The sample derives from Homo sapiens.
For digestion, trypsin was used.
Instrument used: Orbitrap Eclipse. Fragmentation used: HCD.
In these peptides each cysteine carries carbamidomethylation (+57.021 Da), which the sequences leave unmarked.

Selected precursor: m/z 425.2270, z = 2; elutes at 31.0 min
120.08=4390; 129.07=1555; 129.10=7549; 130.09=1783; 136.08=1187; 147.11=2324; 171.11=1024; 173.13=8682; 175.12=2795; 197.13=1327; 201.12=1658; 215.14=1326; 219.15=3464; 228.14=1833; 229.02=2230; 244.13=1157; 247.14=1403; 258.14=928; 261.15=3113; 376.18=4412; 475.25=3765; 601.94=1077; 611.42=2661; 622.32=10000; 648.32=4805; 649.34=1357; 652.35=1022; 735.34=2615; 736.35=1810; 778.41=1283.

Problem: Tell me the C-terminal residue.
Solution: K, that is, lysine.

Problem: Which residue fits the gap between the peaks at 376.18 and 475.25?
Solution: A gap of 99.07 fits valine (V), residue mass 99.07.

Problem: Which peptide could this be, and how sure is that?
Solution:
* AGVFVDNK (99%)

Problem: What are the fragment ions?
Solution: y1 +K at 147.11 | y2 +N at 261.15 | y3 +D at 376.18 | y4 +V at 475.25 | y5 +F at 622.32 | y7 +GV at 778.41 | b2 +AG at 129.07 | b3 +V at 228.14 | y1-H2O at 129.10 | y1-NH3 at 130.09 | y2-NH3 at 244.13 | VF-CO internal at 219.15 | VF internal at 247.14 | immonium F at 120.08

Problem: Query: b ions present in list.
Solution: b2 and b3.